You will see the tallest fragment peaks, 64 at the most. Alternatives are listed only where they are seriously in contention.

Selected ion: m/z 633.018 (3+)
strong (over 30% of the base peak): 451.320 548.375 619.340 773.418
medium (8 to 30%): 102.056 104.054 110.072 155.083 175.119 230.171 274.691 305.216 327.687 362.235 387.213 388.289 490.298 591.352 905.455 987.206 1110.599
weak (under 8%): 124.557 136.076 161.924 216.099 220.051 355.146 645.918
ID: [+304.2071]-GQEPGMSSGTLPK[+304.2071]
ID confidence: 0.99
Chemical formula: C69[13C]14H139N17[15N]4O26S
Theoretical neutral mass: 1896.0272 Da
Explained intensity: 73%
Cleavages seen: 6 of 12
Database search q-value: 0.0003
From protein: Voltage-dependent T-type calcium channel subunit alpha (Cacna1i, E9Q7P2)
Position in protein: 1952-1964
Precursor neutral mass: 1896.032 Da
Order not fixed by the main ion series: P4-G5, M6-L11
Ions assigned: 102.056 immonium E | 104.054 immonium M | 155.083 int(PG) | 274.691 y2++ | 305.216 intact tag | 362.235 b1 | 451.320 y1 | 490.298 b2 | 548.375 y2 | 591.352 a3 | 619.340 b3 | 773.418 b5

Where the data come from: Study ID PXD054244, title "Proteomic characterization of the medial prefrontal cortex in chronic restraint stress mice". The sample under study is from Mus musculus. The sample: material: medial prefrontal cortex. Proteins were proteolysed with trypsin. MS used: Orbitrap Fusion Lumos.